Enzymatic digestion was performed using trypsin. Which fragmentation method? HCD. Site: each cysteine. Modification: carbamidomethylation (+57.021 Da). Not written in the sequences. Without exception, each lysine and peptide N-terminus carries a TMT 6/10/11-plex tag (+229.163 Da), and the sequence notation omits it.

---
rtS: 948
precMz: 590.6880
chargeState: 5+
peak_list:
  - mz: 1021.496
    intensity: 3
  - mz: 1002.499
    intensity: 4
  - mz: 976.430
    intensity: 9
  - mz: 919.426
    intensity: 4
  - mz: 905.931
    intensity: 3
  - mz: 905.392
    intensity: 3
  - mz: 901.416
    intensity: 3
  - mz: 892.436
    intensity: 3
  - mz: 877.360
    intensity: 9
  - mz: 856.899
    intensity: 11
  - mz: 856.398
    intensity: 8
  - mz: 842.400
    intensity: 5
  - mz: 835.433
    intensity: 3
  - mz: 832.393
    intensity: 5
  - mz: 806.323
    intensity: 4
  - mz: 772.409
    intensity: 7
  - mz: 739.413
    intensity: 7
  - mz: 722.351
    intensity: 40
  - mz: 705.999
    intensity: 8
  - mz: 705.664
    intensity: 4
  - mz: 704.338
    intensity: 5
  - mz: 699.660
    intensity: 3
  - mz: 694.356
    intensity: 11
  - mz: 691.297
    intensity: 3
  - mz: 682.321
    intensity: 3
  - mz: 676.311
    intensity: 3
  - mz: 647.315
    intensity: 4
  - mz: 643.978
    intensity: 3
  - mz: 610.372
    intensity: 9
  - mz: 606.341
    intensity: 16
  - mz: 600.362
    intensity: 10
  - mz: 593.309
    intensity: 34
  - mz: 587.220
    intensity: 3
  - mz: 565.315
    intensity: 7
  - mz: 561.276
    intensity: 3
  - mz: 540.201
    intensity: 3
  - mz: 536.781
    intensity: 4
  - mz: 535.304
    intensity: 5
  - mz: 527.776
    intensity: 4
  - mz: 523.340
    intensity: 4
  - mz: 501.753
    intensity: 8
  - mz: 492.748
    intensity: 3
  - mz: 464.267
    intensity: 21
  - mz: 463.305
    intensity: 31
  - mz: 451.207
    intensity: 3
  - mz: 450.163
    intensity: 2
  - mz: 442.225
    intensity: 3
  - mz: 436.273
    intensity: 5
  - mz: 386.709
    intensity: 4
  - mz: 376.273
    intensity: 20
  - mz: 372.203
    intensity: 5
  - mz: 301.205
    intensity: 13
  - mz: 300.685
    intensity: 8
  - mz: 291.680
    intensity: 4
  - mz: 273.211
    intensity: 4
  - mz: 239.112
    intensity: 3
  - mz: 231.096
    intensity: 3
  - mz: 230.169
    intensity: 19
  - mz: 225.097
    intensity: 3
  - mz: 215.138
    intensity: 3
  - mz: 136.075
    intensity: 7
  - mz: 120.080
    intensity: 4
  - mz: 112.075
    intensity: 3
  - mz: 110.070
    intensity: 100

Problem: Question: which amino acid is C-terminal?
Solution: The residue is lysine (K).

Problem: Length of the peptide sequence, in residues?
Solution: It contains 21 residues.

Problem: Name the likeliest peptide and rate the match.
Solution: AYEEIADEERFEVHTEGDHSK
Reliability: 99%

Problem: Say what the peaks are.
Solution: 110.070 [imm. H], 722.351 [b4], 593.309 [b3], 463.305 [y2], 464.267 [b2], 376.273 [y1], 230.169 [tag ion], 301.205 [b1], 694.356 [a4], 856.899 [b12^2+ iso1], 600.362 [y3], 856.398 [b12^2+], 501.753 [y7^2+], 705.999 [y16^3+ iso1], 300.685 [y3^2+], 565.315 [a3], 772.409 [y5], 136.075 [imm. Y], 704.338 [b4-H2O], 436.273 [a2], 1002.499 [y7], 120.080 [imm. F], 386.709 [y5^2+], 291.680 [y3-H2O^2+], 273.211 [a1], 705.664 [y16^3+], 835.433 [b5], 492.748 [y7-H2O^2+], 561.276 [y8-H2O^2+], 231.096 [internal TE], 442.225 [y6-H2O^2+], 905.931 [b13^2+], 225.097 [internal HS], 239.112 [internal HT], 1021.496 [b7]

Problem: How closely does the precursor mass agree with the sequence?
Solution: The deviation from the calculated m/z of 590.6912 is -5.3 ppm.

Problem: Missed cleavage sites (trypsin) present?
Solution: 1 (after R10).

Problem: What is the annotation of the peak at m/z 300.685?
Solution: m/z 300.685, ion y3^2+, the last 3 residues (HSK), charge 2+.